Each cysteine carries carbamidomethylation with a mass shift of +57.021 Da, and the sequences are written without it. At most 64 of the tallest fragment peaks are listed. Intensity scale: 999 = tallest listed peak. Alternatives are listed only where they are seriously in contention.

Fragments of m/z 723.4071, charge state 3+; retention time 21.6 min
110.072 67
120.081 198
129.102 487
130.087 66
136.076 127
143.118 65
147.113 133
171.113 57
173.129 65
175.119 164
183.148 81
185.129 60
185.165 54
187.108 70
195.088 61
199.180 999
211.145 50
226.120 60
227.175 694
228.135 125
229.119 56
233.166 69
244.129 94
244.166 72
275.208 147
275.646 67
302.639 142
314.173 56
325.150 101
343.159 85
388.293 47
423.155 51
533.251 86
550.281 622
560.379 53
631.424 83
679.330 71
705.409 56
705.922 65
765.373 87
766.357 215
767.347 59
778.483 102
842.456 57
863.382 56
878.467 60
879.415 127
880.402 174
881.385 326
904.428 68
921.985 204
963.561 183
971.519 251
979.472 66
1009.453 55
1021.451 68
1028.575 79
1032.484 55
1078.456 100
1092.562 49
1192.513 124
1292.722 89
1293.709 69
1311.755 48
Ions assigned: 147.113: y1 +K; 275.208: y2 +K; 388.293: y3 +I; 560.379: y5 +AT; 778.483: y7 +FA; 963.561: y9 +GQ; 1292.722: y12 +SEI; 878.467: y16++; 921.985: y17++ +S; 971.519: y18++ +V; 227.175: b2 +II; 1092.562: b10; 129.102: y1-H2O; 130.087: y1-NH3; 199.180: a2; 143.118: internal-IG-CO; 171.113: internal-IG; 187.108: internal-VS; 244.129: internal-DK; 423.155: internal-SGYD; 120.081: Imm-F; 136.076: Imm-Y
Top hit: IIVSGYDKSEIGQFAATIKK (prob. 0.99)
Calculated monoisotopic mass: 2167.1889 Da
Precursor mass error: +4.9 ppm
Explained intensity: 50%
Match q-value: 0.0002
Neutral mass: 2167.199 Da

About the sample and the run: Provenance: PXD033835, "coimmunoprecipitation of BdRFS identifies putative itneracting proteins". The sample comes from Brachypodium distachyon. Experimental condition: material: leaf; health: healthy; extract: co-immunoprecipitation eluate, in-gel trypsin digest. Proteins were proteolysed with trypsin. The fragmentation method was HCD, and the measurements were made on Q Exactive HF.